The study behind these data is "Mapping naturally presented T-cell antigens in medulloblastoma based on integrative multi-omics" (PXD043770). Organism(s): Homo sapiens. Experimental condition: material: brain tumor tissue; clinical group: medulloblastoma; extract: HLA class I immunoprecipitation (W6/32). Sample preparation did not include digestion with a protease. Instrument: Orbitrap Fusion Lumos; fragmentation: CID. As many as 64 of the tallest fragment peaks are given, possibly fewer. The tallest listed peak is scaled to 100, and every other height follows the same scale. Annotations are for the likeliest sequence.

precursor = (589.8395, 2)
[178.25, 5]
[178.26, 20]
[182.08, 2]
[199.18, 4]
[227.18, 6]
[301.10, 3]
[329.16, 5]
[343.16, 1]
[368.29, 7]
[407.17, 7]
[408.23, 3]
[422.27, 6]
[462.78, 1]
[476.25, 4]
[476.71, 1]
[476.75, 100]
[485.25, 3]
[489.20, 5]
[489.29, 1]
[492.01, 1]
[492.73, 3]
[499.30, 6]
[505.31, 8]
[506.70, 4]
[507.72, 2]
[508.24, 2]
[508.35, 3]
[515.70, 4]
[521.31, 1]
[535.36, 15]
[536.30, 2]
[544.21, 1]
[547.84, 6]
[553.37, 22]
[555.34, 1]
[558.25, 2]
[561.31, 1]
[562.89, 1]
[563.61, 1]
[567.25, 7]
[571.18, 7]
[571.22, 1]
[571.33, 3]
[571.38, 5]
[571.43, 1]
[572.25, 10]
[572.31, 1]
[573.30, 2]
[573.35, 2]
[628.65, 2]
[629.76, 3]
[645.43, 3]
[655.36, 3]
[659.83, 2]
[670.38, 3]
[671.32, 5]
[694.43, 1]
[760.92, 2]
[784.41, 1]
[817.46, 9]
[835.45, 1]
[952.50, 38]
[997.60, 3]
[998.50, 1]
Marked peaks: y1 +Y at 182.08, y3 +FR at 485.25, y4 +W at 671.32, y5 +I at 784.41, y7 +PA at 952.50, y7 2+ at 476.75, b2 +II at 227.18, b5 +PAI at 508.35, b6 +W at 694.43, b8 +FR at 997.60, b8 2+ at 499.30, a2 at 199.18
Interpretation: IIPAIWFRY - 0.99
Chemical formula: C61H87N13O11
Calculated mass: 1177.6648 Da
Mass error: -0.3 ppm
Share of listed intensity explained: 44%
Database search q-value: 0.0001
Protein's organism: Homo sapiens
Observed mass: 1177.664 Da
Order not fixed by the main ion series: P3-A4, F7-R8